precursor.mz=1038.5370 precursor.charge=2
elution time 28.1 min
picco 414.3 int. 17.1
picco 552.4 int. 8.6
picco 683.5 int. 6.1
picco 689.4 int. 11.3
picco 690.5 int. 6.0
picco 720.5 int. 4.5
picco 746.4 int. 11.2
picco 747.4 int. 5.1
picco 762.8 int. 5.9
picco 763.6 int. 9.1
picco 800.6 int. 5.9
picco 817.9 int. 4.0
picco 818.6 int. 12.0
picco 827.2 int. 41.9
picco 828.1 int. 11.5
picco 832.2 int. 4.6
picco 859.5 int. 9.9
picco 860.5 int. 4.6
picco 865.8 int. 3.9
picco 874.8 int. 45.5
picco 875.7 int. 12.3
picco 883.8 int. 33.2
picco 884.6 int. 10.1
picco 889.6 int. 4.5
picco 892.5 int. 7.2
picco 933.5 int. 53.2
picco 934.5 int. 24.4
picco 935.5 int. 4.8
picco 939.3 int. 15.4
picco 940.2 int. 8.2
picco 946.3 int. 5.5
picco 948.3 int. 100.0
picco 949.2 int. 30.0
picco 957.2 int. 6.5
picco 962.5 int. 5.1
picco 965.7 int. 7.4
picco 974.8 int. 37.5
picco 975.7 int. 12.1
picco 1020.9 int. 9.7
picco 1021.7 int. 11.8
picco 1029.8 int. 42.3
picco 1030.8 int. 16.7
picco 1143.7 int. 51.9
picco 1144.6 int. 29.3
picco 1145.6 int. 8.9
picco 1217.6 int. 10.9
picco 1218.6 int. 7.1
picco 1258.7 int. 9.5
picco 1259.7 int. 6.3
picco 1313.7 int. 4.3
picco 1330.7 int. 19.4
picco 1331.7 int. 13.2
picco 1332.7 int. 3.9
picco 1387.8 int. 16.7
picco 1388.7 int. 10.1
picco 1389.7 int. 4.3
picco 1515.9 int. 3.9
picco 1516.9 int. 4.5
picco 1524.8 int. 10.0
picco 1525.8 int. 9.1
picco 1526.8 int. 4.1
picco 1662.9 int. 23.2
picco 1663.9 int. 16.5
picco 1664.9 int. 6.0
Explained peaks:
b4	414.3
y4	552.4
y5 or b6	689.4
y6	746.4
y6 iso1	747.4
b7-H2O	800.6
b15++	827.2
y14++	832.2
y7	859.5
y7 iso1	860.5
b16++	883.8
y15++	889.6
b8	933.5
b8 iso1	934.5
y16++	946.3
b17++	948.3
a9	962.5
y17-H2O++	965.7
y17++	974.8
parent-H2O++	1029.8
y10	1143.7
y10 iso1	1144.6
b11	1217.6
b11 iso1	1218.6
y11	1258.7
y11 iso1	1259.7
b12-NH3	1313.7
b12	1330.7
b12 iso1	1331.7
y12 or b13	1387.8
y13	1515.9
y13 iso1	1516.9
b14	1524.8
b14 iso1	1525.8
y14	1662.9
y14 iso1	1663.9
ID: KGIDFKEDGNILGHKLEY
Posterior probability: 99%
Other possibilities: none close
Molecular formula: C94H146N24O29 | Monoisotopic mass: 2075.0688 Da | Intensity explained: 70% | Bond coverage: 13 of 17 | Protein match: Green fluorescent protein (GFP, P42212) | Protein's organism: Aequorea victoria | Order not fixed by the main ion series: K6-E7, G9-I11, G13-H14

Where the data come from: The sample was obtained from Homo sapiens. Sample conditions: strain: MCF-10A; material: cells, GFP-CELF1 immunoprecipitate gel band; genotype: overexpression of GFP-tagged wild-type CELF1; extract: chymotrypsin digest. The protein sample was treated with chymotrypsin for digestion. Mass spectrometer: Orbitrap Fusion Lumos. Fragmentation method: CID. Fragment tolerance: 0.5 m/z.